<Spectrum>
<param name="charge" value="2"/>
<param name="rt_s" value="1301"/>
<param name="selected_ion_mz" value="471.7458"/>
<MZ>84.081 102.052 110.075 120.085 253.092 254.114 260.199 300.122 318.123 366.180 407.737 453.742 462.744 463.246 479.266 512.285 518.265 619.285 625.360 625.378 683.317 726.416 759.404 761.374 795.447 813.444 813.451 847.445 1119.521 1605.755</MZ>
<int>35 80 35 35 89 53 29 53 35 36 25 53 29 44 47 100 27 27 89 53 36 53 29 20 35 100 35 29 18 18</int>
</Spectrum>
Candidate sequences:
- [Acetyl]-SSTLDHLK: firm, 99%
Mods: acetylation on the N-terminus | Chemical formula: C40H67N11O15 | Share of listed intensity explained: 44% | Bonds covered: 5 of 7 | Source protein: Transaldolase (TALDO1, A0A6A5DZR9) | Organism: Schistosoma haematobium
Interpreted peaks: 84.081 -> imm K-NH3, 260.199 -> y2, 300.122 -> b3-H2O, 318.123 -> b3, 366.180 -> int LDH, 462.744 -> prec-H2O++, 512.285 -> y4, 625.360 -> y5, 726.416 -> y6, 795.447 -> y7-H2O, 813.444 -> y7

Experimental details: The biological material was derived from Schistosoma haematobium. Recorded for this sample: run type: fraction series; strain: Egyptian strain; extract: OFFGEL fraction, trypsin digest; fraction: 8. The protease here was trypsin. Spectra from TripleTOF 5600.